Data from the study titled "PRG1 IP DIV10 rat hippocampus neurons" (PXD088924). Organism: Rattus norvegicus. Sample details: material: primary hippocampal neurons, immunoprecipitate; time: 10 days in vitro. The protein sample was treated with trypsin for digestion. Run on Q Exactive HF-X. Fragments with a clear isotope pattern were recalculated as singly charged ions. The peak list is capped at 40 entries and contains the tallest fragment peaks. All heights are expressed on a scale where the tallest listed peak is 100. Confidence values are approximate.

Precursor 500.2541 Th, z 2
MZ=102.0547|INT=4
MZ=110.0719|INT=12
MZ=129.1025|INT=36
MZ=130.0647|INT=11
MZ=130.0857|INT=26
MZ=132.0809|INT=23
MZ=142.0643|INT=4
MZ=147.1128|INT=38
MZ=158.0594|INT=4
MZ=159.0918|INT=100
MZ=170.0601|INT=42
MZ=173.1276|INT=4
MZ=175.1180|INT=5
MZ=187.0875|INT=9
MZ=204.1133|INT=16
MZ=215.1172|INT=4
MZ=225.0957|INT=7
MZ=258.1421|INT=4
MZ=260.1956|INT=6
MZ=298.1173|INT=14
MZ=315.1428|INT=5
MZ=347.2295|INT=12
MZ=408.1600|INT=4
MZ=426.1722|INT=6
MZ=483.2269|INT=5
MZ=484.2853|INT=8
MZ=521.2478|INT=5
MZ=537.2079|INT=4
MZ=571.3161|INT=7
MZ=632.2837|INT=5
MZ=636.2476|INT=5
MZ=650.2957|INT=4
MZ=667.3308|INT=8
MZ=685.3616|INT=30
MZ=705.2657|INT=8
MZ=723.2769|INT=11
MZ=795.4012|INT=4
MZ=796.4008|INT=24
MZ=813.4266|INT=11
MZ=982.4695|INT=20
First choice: WQNSHSIK (confidence 0.99)
PTMs: none
Chemical formula: C44H66N14O13
Calculated mass: 998.4934 Da
Precursor error: +0.3 ppm
Intensity explained: 65%
Cleavages seen: 7 of 7
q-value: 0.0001
Order not shown by the fragments: none
Fragment annotation:
ion	m/z
Imm-H	110.0719
y1-H2O	129.1025
y1-NH3	130.0857
y1	147.1128
Imm-W	159.0918
int(SH)	225.0957
y2	260.1956
b2-NH3	298.1173
b2	315.1428
y3	347.2295
int(NSHS)	426.1722
y4	484.2853
y5	571.3161
b5-NH3	636.2476
y6	685.3616
b6-NH3	723.2769
y7-H2O	795.4012
y7-NH3	796.4008
y7	813.4266